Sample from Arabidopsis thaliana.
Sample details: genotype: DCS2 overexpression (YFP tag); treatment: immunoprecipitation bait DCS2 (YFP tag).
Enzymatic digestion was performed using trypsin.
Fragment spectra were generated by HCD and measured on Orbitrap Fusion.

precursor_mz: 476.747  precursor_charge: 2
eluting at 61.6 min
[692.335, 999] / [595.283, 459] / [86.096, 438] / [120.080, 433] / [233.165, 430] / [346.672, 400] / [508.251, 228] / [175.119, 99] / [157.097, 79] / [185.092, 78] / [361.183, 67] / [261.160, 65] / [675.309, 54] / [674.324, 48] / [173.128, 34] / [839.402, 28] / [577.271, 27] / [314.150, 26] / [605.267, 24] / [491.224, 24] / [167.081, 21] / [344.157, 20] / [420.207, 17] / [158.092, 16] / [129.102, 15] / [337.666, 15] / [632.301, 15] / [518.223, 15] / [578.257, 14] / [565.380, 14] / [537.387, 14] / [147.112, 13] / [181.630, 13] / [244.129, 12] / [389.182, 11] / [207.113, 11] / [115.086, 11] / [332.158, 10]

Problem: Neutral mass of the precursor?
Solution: 951.479 Da, calculated as (m/z − 1.00728) × 2.

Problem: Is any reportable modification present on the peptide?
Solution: No modification to report.

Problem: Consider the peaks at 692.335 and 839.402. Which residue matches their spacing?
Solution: The observed gap, 147.067, agrees with the residue mass of phenylalanine (F), 147.068.

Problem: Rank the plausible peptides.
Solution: IFPSFGER [almost certain, 99%]

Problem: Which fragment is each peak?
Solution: 86.096 immonium L/I | 120.080 immonium F | 157.097 PS-CO internal | 158.092 y1-NH3 | 167.081 PS-H2O internal | 175.119 y1 | 185.092 PS internal | 233.165 a2 | 261.160 b2 | 314.150 FPS-H2O internal | 332.158 FPS internal | 337.666 y6-H2O^2 | 344.157 y3-NH3 | 346.672 y6^2 | 361.183 y3 | 389.182 PSFG internal | 420.207 y7^2 | 491.224 y4-NH3 | 508.251 y4 | 518.223 PSFGE internal | 577.271 y5-H2O | 578.257 y5-NH3 | 595.283 y5 | 674.324 y6-H2O | 675.309 y6-NH3 | 692.335 y6 | 839.402 y7

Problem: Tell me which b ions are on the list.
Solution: b2.

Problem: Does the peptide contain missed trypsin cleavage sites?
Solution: Zero.

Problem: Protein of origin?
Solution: Cysteine synthase 1 (OASA1, P47998), residues 294 to 301 (other genes whose proteins hold it: 2).

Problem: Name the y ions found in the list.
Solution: y1, y3, y4, y5, y6 and y7.